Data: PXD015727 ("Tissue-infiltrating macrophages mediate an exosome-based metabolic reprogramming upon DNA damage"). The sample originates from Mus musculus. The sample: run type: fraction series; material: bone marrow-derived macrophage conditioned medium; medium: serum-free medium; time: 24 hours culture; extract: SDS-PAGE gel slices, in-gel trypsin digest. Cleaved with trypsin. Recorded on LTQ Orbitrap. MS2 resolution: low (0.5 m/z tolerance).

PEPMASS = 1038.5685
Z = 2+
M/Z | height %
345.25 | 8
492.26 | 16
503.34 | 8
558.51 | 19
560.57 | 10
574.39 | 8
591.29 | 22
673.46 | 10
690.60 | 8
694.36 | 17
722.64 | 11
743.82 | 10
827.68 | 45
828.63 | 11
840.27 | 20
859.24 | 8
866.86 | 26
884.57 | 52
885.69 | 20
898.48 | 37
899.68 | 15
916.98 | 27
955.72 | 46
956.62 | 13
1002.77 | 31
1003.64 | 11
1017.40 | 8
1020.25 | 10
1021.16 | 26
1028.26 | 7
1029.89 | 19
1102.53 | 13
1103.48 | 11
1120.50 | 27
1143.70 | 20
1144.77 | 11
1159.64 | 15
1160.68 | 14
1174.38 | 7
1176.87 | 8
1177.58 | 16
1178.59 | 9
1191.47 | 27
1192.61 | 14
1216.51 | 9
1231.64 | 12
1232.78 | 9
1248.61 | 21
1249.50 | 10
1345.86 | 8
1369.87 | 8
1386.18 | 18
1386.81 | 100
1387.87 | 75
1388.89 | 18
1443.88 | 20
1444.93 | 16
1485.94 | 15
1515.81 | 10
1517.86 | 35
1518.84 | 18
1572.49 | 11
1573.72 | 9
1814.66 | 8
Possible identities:
1. ATD(cam)FVVPGPGKVEITYTPK [very low, 15%]
2. (cam)-ATDFVVPGPGKVEITYTPK [very low, 15%]
3. anything else [medium, 70%]
Neutral mass: 2075.122 Da
Fragment ions under the best match:
m/z 1386.81: y13
m/z 1387.87: y13 M+1
m/z 1002.77: y18++
m/z 916.98: b17++
m/z 591.29: b5
m/z 1029.89: prec-H2O++
m/z 492.26: b4
m/z 1485.94: y14
m/z 722.64: y6
m/z 345.25: y3 or b3
m/z 1369.87: y13-NH3
m/z 1814.66: b17-H2O